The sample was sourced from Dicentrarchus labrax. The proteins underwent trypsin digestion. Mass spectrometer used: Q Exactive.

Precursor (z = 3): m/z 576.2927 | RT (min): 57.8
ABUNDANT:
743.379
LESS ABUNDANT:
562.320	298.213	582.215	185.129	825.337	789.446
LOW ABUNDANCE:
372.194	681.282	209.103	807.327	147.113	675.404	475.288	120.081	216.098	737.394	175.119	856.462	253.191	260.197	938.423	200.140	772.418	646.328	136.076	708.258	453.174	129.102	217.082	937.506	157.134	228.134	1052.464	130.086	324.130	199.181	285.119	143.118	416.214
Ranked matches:
1) AHDEEVSGLNLSSQIK | 0.99
Error: +1.7 ppm | Matched intensity: 49% | Backbone bonds with an ion: 12 of 15 | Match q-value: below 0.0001 | Protein: Periodic tryptophan protein 1 homolog (pwp1, A0A8P4K5F5) | Observed mass: 1725.856 Da | Order not fixed by the main ion series: A1-H2, S7-G8, S13-Q14
Annotated peaks:
m/z 129.102: y1-H2O
m/z 130.086: y1-NH3
m/z 147.113: y1
m/z 200.140: int LN-CO
m/z 209.103: b2
m/z 216.098: int SQ
m/z 228.134: int LN
m/z 260.197: y2
m/z 324.130: b3
m/z 416.214: int LSSQ
m/z 453.174: b4
m/z 475.288: y4
m/z 562.320: y5
m/z 582.215: b5
m/z 675.404: y6
m/z 681.282: b6
m/z 772.418: y7-NH3
m/z 789.446: y7
m/z 807.327: b8-H2O
m/z 825.337: b8
m/z 938.423: b9
m/z 1052.464: b10